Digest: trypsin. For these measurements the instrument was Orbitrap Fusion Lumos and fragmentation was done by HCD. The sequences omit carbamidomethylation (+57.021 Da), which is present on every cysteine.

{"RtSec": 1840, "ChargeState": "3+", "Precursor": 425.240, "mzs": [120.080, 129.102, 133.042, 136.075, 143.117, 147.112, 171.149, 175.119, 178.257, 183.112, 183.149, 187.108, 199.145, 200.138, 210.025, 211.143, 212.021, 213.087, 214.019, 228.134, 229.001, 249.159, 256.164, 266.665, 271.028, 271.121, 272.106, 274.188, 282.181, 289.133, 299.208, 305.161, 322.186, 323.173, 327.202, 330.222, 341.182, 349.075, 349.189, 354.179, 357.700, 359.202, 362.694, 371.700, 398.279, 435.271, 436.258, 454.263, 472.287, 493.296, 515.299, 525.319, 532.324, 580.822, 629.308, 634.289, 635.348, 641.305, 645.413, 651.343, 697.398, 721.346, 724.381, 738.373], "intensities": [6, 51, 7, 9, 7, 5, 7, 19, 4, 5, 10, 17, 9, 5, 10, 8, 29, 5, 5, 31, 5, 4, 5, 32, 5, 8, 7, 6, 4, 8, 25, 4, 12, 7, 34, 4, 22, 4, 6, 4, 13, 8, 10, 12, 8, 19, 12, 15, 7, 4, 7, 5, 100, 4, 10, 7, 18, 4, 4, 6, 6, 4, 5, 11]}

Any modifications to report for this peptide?
No, none.

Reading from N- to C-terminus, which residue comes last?
Arginine, symbol R.

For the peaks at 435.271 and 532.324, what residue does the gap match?
It works out to 97.053, which fits proline (P) (residue mass 97.053).

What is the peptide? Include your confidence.
CKPDKLPLFR (98%)

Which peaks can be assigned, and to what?
y4: 532.324
y4++: 266.665
KPD internal: 341.182
y1: 175.119
y3: 435.271
PDKL internal: 454.263
y2: 322.186
b6++: 371.700
y7-NH3++: 436.258
b6-H2O++: 362.694
b5: 629.308
b2-H2O: 271.121
b2: 289.133
b2-NH3: 272.106
y4-NH3: 515.299
a1: 133.042
imm(F): 120.080
b6-H2O: 724.381
y5: 645.413
y2-NH3: 305.161
y8++: 493.296

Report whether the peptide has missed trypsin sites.
1, after K5.

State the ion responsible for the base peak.
The identity of the m/z 532.324 peak is y4: the last 4 residues (PLFR), charge 1+.

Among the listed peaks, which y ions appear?
y1, y2, y3, y4, y5 and y8.

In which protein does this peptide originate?
Large ribosomal subunit protein mL65 (Mrps30, Q9D0G0), residues 260 to 269.